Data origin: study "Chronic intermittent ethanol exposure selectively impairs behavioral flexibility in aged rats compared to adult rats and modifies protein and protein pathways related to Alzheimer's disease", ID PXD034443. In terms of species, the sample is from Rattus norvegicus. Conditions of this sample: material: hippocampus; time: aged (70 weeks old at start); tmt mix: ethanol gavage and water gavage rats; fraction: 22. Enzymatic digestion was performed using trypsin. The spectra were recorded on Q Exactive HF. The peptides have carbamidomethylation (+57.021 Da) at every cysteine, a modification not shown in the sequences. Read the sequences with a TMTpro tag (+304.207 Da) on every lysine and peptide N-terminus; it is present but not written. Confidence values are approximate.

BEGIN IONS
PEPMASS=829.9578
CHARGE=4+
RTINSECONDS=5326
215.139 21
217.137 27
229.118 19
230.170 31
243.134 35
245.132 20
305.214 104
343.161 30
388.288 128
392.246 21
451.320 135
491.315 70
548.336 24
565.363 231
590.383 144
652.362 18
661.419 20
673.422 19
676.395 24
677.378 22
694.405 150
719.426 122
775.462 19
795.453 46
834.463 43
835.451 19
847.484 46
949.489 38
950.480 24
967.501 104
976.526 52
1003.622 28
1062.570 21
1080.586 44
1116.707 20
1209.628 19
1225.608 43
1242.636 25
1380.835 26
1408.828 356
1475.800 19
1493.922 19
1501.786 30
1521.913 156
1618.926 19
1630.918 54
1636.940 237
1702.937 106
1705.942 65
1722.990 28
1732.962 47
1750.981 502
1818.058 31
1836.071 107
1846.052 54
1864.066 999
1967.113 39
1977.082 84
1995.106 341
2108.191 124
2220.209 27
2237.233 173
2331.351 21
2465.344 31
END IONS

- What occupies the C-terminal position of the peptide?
  That is lysine (K).

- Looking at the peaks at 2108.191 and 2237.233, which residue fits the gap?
  The step is 129.042; glutamate (E) has residue mass 129.043 and matches it.

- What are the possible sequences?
  SVVEQEKLDNLMLELDGTENK - very high, 99%

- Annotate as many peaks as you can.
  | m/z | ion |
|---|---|
| 215.139 | int LE-CO |
| 217.137 | int LM-CO |
| 229.118 | int VE |
| 243.134 | int LE |
| 245.132 | int LM |
| 305.214 | intact tag |
| 343.161 | int LDN |
| 392.246 | b1 |
| 451.320 | y1 |
| 491.315 | b2 |
| 548.336 | y2-NH3 |
| 565.363 | y2 |
| 590.383 | b3 |
| 661.419 | int KLD |
| 676.395 | y3-H2O |
| 677.378 | y3-NH3 |
| 694.405 | y3 |
| 719.426 | b4 |
| 775.462 | int KLDN |
| 795.453 | y4 |
| 834.463 | y5-H2O |
| 835.451 | y5-NH3 |
| 847.484 | b5 |
| 949.489 | y6-H2O |
| 950.480 | y6-NH3 |
| 967.501 | y6 |
| 976.526 | b6 |
| 1062.570 | y7-H2O |
| 1080.586 | y7 |
| 1209.628 | y8 |
| 1380.835 | a7 |
| 1408.828 | b7 |
| 1493.922 | a8 |
| 1521.913 | b8 |
| 1618.926 | b9-H2O |
| 1636.940 | b9 |
| 1722.990 | a10 |
| 1732.962 | b10-H2O |
| 1750.981 | b10 |
| 1836.071 | a11 |
| 1846.052 | b11-H2O |
| 1864.066 | b11 |
| 1967.113 | a12 |
| 1977.082 | b12-H2O |
| 1995.106 | b12 |
| 2108.191 | b13 |
| 2220.209 | b14-NH3 |
| 2237.233 | b14 |
| 2465.344 | b16 |

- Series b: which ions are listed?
  b1, b2, b3, b4, b5, b6, b7, b8, b9, b10, b11, b12, b13, b14 and b16.